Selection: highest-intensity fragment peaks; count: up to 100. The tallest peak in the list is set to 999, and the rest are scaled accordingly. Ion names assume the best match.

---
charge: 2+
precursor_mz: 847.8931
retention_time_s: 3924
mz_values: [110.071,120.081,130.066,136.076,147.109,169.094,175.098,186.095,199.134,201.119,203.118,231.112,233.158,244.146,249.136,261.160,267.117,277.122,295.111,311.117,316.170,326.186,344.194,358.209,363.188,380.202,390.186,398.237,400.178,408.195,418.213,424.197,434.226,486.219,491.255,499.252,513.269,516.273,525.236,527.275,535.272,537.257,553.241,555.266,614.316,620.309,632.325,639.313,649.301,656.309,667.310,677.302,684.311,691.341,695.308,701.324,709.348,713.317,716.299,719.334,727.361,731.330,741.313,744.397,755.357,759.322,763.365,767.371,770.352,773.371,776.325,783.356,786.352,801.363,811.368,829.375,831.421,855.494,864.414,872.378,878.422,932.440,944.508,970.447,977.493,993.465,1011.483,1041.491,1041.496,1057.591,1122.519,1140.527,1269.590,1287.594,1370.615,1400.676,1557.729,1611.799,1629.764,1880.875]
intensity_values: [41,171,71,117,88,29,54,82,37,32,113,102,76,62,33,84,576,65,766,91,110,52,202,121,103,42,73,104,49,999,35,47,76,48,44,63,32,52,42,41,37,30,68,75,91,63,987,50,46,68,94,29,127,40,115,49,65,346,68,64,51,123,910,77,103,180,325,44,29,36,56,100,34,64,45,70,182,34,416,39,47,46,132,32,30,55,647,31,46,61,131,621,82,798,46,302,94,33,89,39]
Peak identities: 363.188 [y3], 434.226 [y4], 535.272 [y5], 632.325 [y6], 763.365 [y7], 864.414 [y8], 1011.483 [y9], 1140.527 [y10], 1287.594 [y11], 1400.676 [y12], 295.111 [b2], 408.195 [b3], 555.266 [b4], 684.311 [b5], 614.316 [y6-18], 424.197 [y8-17^2], 993.465 [y9-18], 1122.519 [y10-18], 1269.590 [y11-18], 231.112 [b2-64], 344.194 [b3-64], 390.186 [b3-18], 537.257 [b4-18], 620.309 [b5-64], 267.117 [a2], 380.202 [a3], 656.309 [a5], 261.160 [int. FL], 486.219 [int. PTASE], 525.236 [int. FEFT], 120.081 [imm. F]
Hits:
- M(+15.99)FLFEFTMPTASEK (prob. 99%)
Modified residues: oxidation on M1
Observed mass: 1693.772 Da
Probably mixed in: ANVDVTNQQAVDDLLLSLDGTPNK (3+, m/z 847.43): 358.209 [y3], 499.252 [b5], 831.421 [y8], 944.508 [y9], 1041.496 [b10], 1057.591 [y10], 1370.615 [b13]

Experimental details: Peptides were generated by digestion with trypsin.